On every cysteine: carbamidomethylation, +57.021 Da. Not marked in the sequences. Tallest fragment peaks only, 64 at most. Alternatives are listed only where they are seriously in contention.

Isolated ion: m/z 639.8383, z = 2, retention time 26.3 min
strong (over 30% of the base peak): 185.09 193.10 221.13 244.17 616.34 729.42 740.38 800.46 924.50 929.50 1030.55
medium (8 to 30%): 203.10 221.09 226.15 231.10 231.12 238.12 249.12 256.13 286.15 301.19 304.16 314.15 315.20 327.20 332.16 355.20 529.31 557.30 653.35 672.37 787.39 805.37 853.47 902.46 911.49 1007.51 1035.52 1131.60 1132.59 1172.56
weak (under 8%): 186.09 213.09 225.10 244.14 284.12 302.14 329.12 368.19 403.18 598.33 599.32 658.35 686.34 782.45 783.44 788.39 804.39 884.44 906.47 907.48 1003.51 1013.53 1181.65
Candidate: FTTEALSREPK
Confidence: 0.99
Mods: none | Molecular formula: C56H91N15O19 | Theoretical neutral mass: 1277.6616 Da | Error: +0.4 ppm | Share of listed intensity explained: 61% | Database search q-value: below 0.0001 | From protein: Dynein heavy chain (LMXM_23_1310, E9AWF1) | Location: 1284-1294 | Species: Leishmania mexicana | Precursor neutral mass: 1277.662 Da
Ion assignments:
- 185.09: int TT-H2O
- 203.10: int TT
- 213.09: int TE-H2O
- 221.13: a_2
- 226.15: y_2-H2O
- 231.10: int TE
- 244.17: y_2
- 249.12: b_2
- 284.12: int TEA-H2O
- 302.14: int TEA
- 332.16: b_3-H2O
- 355.20: y_3-H2O
- 403.18: int TTEA
- 529.31: y_4
- 598.33: y_5-H2O
- 599.32: y_5-NH3
- 616.34: y_5
- 729.42: y_6
- 782.45: y_7-H2O
- 783.44: y_7-NH3
- 800.46: y_7
- 906.47: b_8
- 911.49: y_8-H2O
- 929.50: y_8
- 1007.51: a_9
- 1013.53: y_9-NH3
- 1030.55: y_9
- 1035.52: b_9
- 1131.60: y_10

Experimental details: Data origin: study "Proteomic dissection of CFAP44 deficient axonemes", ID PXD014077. Sample from Leishmania mexicana MHOM/GT/2001/U1103. Conditions of this sample: strain: MHOM/GT/2001/U1103 Cas9 T7; material: flagellar skeletons (axonemes) of promastigotes; genotype: parental (Cas9 T7); extract: detergent- and salt-insoluble flagellar skeleton fraction. The sample was digested using trypsin. Setup: Q Exactive, HCD.